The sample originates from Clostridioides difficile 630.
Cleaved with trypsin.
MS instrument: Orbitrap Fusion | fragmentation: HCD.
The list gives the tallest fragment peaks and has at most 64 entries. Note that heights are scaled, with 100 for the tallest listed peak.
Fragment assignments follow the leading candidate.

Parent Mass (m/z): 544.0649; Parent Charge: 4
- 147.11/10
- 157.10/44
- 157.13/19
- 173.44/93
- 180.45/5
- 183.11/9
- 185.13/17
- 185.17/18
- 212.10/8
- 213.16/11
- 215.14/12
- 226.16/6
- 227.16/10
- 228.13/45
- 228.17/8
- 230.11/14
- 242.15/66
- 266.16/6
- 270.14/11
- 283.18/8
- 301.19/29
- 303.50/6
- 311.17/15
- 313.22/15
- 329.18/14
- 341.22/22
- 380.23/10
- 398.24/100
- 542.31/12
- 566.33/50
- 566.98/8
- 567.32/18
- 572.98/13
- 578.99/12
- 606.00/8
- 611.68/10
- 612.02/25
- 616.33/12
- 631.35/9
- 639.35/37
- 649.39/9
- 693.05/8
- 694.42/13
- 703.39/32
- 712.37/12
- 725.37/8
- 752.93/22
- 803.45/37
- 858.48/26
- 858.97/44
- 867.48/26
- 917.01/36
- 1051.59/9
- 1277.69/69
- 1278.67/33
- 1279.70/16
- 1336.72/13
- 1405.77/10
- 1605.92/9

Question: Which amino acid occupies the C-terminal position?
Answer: Lysine, symbol K.

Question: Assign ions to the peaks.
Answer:
147.11 → y1
301.19 → y3
398.24 → y4
566.33 → y6
694.42 → y7
1051.59 → y10
1277.69 → y12
639.35 → y12 2+
1405.77 → y13
703.39 → y13 2+
752.93 → y14 2+
803.45 → y15 2+
867.48 → y16 2+
917.01 → y17 2+
611.68 → y17 3+
157.10 → b2
228.13 → b3
341.22 → b4
283.18 → y3-H2O
380.23 → y4-H2O
858.48 → y16-H2O 2+
858.97 → y16-NH3 2+
313.22 → a4
157.13 → int. AI-CO
185.13 → int. AI
185.17 → int. IV-CO
212.10 → int. QT-H2O
213.16 → int. IV
226.16 → int. KP
228.17 → int. VK
230.11 → int. QT
242.15 → int. GAI
311.17 → int. VQT-H2O
329.18 → int. VQT

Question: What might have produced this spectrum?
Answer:
1. VGAIVQTVKPEQTQKPAPPGK (very strong)

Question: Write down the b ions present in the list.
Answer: b2, b3 and b4.

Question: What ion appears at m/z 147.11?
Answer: Assignment for m/z 147.11: y1, i.e. the last residue (K), charge 1+.